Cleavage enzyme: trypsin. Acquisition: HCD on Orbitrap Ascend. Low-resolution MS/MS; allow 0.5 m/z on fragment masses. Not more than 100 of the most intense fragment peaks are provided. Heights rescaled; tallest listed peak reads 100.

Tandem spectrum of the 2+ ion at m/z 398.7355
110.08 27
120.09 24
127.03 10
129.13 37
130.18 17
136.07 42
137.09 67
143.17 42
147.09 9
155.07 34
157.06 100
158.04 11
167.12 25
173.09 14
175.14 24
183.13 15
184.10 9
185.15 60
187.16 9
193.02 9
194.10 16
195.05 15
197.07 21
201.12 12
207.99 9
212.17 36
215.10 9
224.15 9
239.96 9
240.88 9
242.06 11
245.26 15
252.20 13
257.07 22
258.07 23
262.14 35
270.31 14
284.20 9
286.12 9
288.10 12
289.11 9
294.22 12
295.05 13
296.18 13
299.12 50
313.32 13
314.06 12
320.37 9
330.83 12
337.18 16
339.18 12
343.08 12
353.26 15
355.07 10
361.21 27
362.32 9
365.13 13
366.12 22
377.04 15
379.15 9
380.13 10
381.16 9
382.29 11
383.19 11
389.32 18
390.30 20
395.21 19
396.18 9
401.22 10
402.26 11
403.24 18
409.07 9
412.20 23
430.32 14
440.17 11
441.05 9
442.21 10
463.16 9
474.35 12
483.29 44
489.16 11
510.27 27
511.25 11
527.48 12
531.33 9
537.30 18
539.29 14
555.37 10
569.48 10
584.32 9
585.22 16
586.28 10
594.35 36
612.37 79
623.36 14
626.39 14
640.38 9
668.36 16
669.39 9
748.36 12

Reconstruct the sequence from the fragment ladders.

With m/z 398.7355 and charge 2+, the precursor has a neutral mass of 795.456 Da.

Beginning at water plus a proton (19.018), read the y ions from the C-terminus:
y ion 155.07: +136.05 = a stretch that the mass alone does not identify
y ion 212.17: +57.10 = G
y ion 299.12: +86.95 = S
y ion 412.20: +113.08 = L/I
y ion 483.29: +71.09 = A
y ion 612.37: +129.08 = E
Gap between the last y ion and the whole peptide (MH+): 184.09 = a gap consistent with A + L/I, or P + S

That gives [gap 184.09]EALSG[gap 136.05]; these steps do not settle the rest. L stands for leucine or isoleucine, which have the same mass.

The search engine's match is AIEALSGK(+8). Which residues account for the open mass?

AI weighs 184.121, for the gap of 184.09.
K(+8) weighs 136.109, for the gap of 136.05.
Total: 795.458 Da calculated, 795.456 Da from the precursor.

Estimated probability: 99%
Peak assignments: y1-18 (137.09); y1 (155.07); a2 (157.06); b2-18 (167.12); b2 (185.15); y2-18 (194.10); y2 (212.17); a3 (286.12); b3-18 (296.18); y3 (299.12); y4 (412.20); y5 (483.29); y6 (612.37)